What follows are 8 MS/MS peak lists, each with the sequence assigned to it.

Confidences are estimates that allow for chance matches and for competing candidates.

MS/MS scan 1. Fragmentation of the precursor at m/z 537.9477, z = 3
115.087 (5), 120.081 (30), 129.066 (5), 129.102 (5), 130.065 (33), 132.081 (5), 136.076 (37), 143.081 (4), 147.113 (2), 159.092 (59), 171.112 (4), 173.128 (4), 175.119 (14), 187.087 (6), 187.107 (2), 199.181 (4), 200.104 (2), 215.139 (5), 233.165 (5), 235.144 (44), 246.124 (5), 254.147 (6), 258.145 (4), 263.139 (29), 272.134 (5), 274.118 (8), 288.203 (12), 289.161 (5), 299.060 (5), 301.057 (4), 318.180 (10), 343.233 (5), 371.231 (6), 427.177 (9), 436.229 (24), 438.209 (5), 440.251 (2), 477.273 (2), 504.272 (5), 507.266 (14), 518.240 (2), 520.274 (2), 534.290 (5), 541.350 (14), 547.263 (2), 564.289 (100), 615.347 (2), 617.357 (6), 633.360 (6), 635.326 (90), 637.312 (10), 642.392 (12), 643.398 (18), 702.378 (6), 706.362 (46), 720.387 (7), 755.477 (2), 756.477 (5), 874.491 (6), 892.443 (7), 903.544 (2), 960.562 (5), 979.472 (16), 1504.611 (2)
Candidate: YVLTGVSWAAGAFNR
Probability correct: 0.99
Modified residues: none | Calculated mass: 1610.8205 Da | Mass error: +0.5 ppm | Stretches of unproven order: Y1-V2, L3-T4
Assigned peaks:
* 115.087 = internal AA-CO
* 120.081 = immonium F
* 129.066 = internal AG
* 136.076 = immonium Y
* 143.081 = internal AA
* 159.092 = immonium W
* 175.119 = y1
* 187.107 = internal VS
* 200.104 = internal AAG
* 215.139 = internal LT
* 235.144 = a2
* 246.124 = internal SW-CO
* 258.145 = internal TGV
* 263.139 = b2
* 272.134 = y2-NH3
* 274.118 = internal SW
* 289.161 = y2
* 371.231 = internal VLTG
* 436.229 = y3
* 438.209 = y8-NH3++
* 477.273 = b4
* 507.266 = y4
* 534.290 = b5
* 547.263 = y5-NH3
* 564.289 = y5
* 615.347 = b6-H2O
* 633.360 = b6
* 635.326 = y6
* 702.378 = b7-H2O
* 706.362 = y7
* 720.387 = b7
* 892.443 = y8
* 979.472 = y9

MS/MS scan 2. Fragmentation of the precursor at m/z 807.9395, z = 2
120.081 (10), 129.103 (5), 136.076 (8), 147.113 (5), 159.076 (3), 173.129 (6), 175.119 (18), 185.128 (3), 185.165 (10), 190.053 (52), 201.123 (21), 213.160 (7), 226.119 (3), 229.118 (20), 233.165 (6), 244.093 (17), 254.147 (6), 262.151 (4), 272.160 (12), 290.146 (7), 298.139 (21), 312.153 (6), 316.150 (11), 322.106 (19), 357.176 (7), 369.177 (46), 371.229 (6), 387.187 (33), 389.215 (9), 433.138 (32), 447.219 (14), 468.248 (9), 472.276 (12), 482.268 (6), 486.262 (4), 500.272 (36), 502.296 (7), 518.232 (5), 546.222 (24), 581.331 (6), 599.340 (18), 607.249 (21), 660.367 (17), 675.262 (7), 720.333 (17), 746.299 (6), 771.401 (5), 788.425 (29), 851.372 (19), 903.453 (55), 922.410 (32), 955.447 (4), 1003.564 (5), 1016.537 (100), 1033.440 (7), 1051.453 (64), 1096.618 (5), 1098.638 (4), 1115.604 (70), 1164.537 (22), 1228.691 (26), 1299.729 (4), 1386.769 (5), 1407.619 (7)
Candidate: DLSALVIDQGTIVDR
Probability correct: 0.99
Modified residues: none | Calculated mass: 1613.8625 Da | Mass error: +1.2 ppm | Stretches of unproven order: D1-L2, G10-T11
Assigned peaks:
* 159.076 = internal SA
* 175.119 = y1
* 185.128 = internal AL
* 185.165 = internal LV-CO
* 201.123 = a2
* 213.160 = internal LV
* 229.118 = b2
* 244.093 = internal DQ
* 272.160 = internal LSA
* 290.146 = y2
* 298.139 = b3-H2O
* 316.150 = b3
* 357.176 = internal IDQ
* 369.177 = b4-H2O
* 371.229 = internal SALV
* 387.187 = b4
* 389.215 = y3
* 472.276 = a5
* 500.272 = b5
* 502.296 = y4
* 581.331 = b6-H2O
* 599.340 = b6
* 660.367 = y6
* 771.401 = y7-NH3
* 788.425 = y7
* 903.453 = y8
* 1016.537 = y9
* 1115.604 = y10
* 1228.691 = y11
* 1299.729 = y12
* 1386.769 = y13

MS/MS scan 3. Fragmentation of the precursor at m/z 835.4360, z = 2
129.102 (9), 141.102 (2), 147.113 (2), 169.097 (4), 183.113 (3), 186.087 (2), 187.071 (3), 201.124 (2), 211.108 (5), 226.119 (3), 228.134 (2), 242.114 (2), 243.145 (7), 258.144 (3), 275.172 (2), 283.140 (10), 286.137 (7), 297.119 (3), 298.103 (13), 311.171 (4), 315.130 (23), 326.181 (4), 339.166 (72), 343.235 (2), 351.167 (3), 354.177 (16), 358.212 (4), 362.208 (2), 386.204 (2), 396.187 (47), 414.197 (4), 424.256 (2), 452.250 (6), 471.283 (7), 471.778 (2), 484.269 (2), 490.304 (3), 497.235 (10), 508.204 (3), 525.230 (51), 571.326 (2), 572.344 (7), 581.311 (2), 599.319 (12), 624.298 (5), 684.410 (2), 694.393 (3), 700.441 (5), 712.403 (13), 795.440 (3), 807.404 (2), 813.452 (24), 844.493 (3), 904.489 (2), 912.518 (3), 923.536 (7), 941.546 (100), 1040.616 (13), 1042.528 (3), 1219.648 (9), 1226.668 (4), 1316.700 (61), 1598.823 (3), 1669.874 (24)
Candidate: APGQPPAFASWTAIQK
Probability correct: 0.99
Modified residues: none | Calculated mass: 1668.8624 Da | Mass error: -3.0 ppm | Stretches of unproven order: P6-F8, A9-I14
Assigned peaks:
* 129.102 = y1-H2O
* 141.102 = a2
* 147.113 = y1
* 169.097 = b2
* 226.119 = b3
* 258.144 = y2-NH3
* 275.172 = y2
* 326.181 = a4
* 354.177 = b4
* 904.489 = y8
* 1219.648 = y11
* 1316.700 = y12
* 1598.823 = y15
* 1669.874 = parent

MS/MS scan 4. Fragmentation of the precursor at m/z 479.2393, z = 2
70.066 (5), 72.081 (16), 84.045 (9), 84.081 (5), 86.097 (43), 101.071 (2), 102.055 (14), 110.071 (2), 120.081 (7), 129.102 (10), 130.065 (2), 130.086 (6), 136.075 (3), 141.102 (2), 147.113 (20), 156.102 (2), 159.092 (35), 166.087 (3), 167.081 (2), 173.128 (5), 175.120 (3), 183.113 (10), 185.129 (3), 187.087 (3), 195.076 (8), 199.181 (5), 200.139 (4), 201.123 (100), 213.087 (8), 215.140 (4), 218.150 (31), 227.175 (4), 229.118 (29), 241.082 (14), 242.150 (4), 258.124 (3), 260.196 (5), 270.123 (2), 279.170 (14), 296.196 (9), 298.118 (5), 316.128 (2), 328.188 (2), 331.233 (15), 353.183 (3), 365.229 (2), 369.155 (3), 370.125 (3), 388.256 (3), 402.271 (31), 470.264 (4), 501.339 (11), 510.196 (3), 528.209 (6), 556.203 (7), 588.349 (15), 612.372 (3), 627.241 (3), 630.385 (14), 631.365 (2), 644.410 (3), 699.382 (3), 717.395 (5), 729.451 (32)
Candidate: [-17.0265]-QEEWALAK
Probability correct: 0.99
Modified residues: cyclisation to pyroglutamate on the N-terminus | Calculated mass: 956.4603 Da | Mass error: +3.9 ppm | Stretches of unproven order: Q1-E2
Assigned peaks:
* 84.045 = a1
* 84.081 = immonium K-NH3
* 86.097 = immonium L/I
* 101.071 = immonium Q
* 102.055 = immonium E
* 129.102 = y1-H2O
* 130.086 = y1-NH3
* 147.113 = y1
* 159.092 = immonium W
* 185.129 = internal AL
* 200.139 = y2-H2O
* 201.123 = y2-NH3
* 213.087 = a2
* 218.150 = y2
* 241.082 = b2
* 258.124 = internal WA
* 298.118 = internal EW-H2O
* 316.128 = internal EW
* 331.233 = y3
* 370.125 = b3
* 402.271 = y4
* 528.209 = a4
* 556.203 = b4
* 588.349 = y5
* 627.241 = b5
* 699.382 = y6-H2O
* 717.395 = y6

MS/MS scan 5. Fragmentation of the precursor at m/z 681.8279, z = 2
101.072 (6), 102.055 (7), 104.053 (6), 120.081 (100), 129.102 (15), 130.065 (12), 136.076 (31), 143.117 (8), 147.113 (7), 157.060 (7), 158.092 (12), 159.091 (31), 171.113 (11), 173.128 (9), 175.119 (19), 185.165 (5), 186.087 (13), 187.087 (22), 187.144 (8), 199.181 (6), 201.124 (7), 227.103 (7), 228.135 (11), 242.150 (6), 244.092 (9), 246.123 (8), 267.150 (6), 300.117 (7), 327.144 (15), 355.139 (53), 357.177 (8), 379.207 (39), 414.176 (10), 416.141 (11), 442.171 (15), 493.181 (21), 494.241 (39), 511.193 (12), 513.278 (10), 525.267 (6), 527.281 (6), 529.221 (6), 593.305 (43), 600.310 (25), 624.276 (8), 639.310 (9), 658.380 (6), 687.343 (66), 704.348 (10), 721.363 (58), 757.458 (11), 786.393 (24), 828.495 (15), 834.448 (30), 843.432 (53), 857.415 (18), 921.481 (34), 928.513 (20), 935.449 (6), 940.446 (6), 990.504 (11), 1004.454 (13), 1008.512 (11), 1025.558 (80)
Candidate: [-17.0265]-QGWSSLQVDGFR
Probability correct: 0.99
Modified residues: cyclisation to pyroglutamate on the N-terminus | Calculated mass: 1361.6364 Da | Mass error: +3.5 ppm | Stretches of unproven order: Q1-W3, G10-F11
Assigned peaks:
* 101.072 = immonium Q
* 120.081 = immonium F
* 158.092 = y1-NH3
* 159.091 = immonium W
* 173.128 = internal SL-CO
* 175.119 = y1
* 201.124 = internal SL
* 228.135 = internal QV
* 242.150 = internal LQ
* 327.144 = a3
* 355.139 = b3
* 379.207 = y3
* 414.176 = a4
* 442.171 = b4
* 494.241 = y4
* 511.193 = b5-H2O
* 593.305 = y5
* 624.276 = b6-H2O
* 721.363 = y6
* 834.448 = y7
* 921.481 = y8
* 990.504 = y9-H2O
* 1008.512 = y9

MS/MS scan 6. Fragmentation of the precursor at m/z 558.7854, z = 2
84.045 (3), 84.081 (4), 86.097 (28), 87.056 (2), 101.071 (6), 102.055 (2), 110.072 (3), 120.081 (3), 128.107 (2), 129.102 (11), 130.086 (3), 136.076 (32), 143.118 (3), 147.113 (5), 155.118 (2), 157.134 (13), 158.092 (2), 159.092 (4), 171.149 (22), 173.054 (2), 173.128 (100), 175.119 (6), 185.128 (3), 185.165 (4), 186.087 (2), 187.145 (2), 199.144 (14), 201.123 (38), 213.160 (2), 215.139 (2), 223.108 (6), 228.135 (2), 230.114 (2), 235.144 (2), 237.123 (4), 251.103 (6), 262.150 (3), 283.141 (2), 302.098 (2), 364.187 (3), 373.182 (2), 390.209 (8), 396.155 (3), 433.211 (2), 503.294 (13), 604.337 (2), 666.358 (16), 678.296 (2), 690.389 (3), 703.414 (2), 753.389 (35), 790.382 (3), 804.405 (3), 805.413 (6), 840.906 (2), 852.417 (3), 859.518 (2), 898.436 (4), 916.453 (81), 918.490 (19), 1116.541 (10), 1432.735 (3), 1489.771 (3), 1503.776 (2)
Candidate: TVYSYIQSR
Probability correct: 0.99
Modified residues: none | Calculated mass: 1115.5611 Da | Mass error: -4.4 ppm | Stretches of unproven order: T1-V2
Assigned peaks:
* 84.045 = immonium Q-NH3
* 86.097 = immonium L/I
* 101.071 = immonium Q
* 136.076 = immonium Y
* 158.092 = y1-NH3
* 173.128 = a2
* 175.119 = y1
* 201.123 = b2
* 223.108 = internal YS-CO
* 251.103 = internal YS
* 262.150 = y2
* 364.187 = b3
* 373.182 = y3-NH3
* 390.209 = y3
* 433.211 = b4-H2O
* 503.294 = y4
* 666.358 = y5
* 753.389 = y6
* 898.436 = y7-H2O
* 916.453 = y7

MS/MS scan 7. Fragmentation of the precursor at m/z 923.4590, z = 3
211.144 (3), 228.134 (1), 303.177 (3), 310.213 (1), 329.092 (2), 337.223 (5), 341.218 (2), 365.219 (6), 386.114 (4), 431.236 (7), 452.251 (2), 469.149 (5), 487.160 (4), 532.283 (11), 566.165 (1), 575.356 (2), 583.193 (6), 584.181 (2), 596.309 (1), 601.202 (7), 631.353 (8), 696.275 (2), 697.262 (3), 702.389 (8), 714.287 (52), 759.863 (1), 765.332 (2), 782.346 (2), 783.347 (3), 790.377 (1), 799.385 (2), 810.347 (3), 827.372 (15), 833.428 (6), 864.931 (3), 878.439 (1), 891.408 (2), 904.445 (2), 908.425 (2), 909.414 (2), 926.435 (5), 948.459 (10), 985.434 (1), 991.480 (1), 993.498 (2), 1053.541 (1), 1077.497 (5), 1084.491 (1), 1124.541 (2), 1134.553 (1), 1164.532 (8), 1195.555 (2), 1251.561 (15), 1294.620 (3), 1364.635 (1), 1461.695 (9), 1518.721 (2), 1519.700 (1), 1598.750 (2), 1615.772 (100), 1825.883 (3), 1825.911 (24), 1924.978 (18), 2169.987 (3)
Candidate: C[+57.0215]ANGTNLLVPLPGPISSEDMAVTGAGAR
Probability correct: 0.99
Modified residues: carbamidomethylation on C1 | Calculated mass: 2767.3633 Da | Mass error: -2.9 ppm | Stretches of unproven order: C1-L8, G24-A25, G26-R28
Assigned peaks:
* 211.144 = internal PL
* 228.134 = internal NL
* 303.177 = y3
* 310.213 = internal LVP
* 329.092 = b3-NH3
* 341.218 = internal NLL
* 365.219 = internal PLPG
* 386.114 = b4-NH3
* 431.236 = y5
* 452.251 = internal PGPIS
* 487.160 = b5-NH3
* 532.283 = y6
* 575.356 = internal PLPGPI
* 601.202 = b6-NH3
* 631.353 = y7
* 702.389 = y8
* 714.287 = b7-NH3
* 759.863 = y16++
* 799.385 = y17-H2O++
* 827.372 = b8-NH3
* 833.428 = y9
* 864.931 = y18++
* 904.445 = y19-H2O++
* 926.435 = b9-NH3
* 948.459 = y10
* 1077.497 = y11
* 1164.532 = y12
* 1251.561 = y13
* 1364.635 = y14
* 1461.695 = y15
* 1518.721 = y16
* 1598.750 = y17-NH3
* 1615.772 = y17
* 1825.911 = y19
* 1924.978 = y20

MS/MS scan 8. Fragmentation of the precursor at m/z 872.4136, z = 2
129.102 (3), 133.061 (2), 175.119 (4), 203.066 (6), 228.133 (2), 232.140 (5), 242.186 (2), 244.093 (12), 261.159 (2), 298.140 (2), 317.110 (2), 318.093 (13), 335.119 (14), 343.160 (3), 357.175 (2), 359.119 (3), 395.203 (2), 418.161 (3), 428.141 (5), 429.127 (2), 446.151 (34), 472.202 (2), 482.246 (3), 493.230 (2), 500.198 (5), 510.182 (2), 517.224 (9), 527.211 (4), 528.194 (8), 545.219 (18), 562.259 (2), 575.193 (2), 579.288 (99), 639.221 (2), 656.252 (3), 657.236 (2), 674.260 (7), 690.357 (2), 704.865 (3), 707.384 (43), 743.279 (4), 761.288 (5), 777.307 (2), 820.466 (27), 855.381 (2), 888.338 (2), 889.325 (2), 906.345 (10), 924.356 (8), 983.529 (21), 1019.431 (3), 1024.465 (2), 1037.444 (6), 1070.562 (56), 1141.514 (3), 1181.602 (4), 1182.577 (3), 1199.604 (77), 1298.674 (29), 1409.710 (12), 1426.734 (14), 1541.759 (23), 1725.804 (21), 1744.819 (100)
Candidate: SDDQVESYIKPSYGR
Probability correct: 0.99
Modified residues: none | Calculated mass: 1742.8111 Da | Mass error: +0.9 ppm | Stretches of unproven order: S1-D2, P11-S12
Assigned peaks:
* 175.119 = y1
* 203.066 = b2
* 228.133 = internal QV
* 232.140 = y2
* 242.186 = internal IK
* 244.093 = internal DQ
* 318.093 = b3
* 343.160 = internal DQV
* 357.175 = internal QVE
* 359.119 = internal DDQ
* 395.203 = y3
* 428.141 = b4-H2O
* 429.127 = b4-NH3
* 446.151 = b4
* 472.202 = internal DQVE
* 493.230 = internal ESYI
* 517.224 = a5
* 527.211 = b5-H2O
* 528.194 = b5-NH3
* 545.219 = b5
* 562.259 = y5-NH3
* 579.288 = y5
* 656.252 = b6-H2O
* 657.236 = b6-NH3
* 674.260 = b6
* 690.357 = y6-NH3
* 704.865 = y12-H2O++
* 707.384 = y6
* 743.279 = b7-H2O
* 761.288 = b7
* 820.466 = y7
* 906.345 = b8-H2O
* 924.356 = b8
* 983.529 = y8
* 1019.431 = b9-H2O
* 1037.444 = b9
* 1070.562 = y9
* 1181.602 = y10-H2O
* 1182.577 = y10-NH3
* 1199.604 = y10
* 1298.674 = y11
* 1409.710 = y12-NH3
* 1426.734 = y12
* 1541.759 = y13

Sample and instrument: Sample origin: Arabidopsis thaliana. For digestion, trypsin was used. Measurements were performed with Q Exactive HF as the instrument. Note that fragments of known charge are reported as if singly charged.